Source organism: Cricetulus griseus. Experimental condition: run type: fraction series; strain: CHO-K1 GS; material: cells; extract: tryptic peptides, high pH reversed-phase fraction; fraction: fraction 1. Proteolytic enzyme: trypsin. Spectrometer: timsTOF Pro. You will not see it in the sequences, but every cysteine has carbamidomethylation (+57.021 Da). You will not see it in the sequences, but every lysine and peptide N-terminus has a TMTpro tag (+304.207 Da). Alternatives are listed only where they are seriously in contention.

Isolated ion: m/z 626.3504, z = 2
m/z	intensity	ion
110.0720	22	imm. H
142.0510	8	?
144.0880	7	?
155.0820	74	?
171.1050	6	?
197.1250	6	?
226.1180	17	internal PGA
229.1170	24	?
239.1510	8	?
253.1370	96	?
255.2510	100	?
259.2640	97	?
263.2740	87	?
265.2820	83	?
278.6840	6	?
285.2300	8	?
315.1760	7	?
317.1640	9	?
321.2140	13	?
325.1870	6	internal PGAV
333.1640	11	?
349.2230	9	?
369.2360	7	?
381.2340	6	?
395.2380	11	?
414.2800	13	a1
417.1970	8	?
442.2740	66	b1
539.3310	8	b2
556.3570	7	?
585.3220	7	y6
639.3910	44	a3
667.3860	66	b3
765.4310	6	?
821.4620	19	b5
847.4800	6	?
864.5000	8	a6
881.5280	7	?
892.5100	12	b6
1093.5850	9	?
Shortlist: {"HPQPGAVEL": "98%"}
Formula: C50[13C]7H91N13[15N]2O16
Monoisotopic mass: 1250.6944 Da
Mass error: -6.5 ppm
Share of listed intensity explained: 28%
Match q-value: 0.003
Precursor neutral mass: 1250.686 Da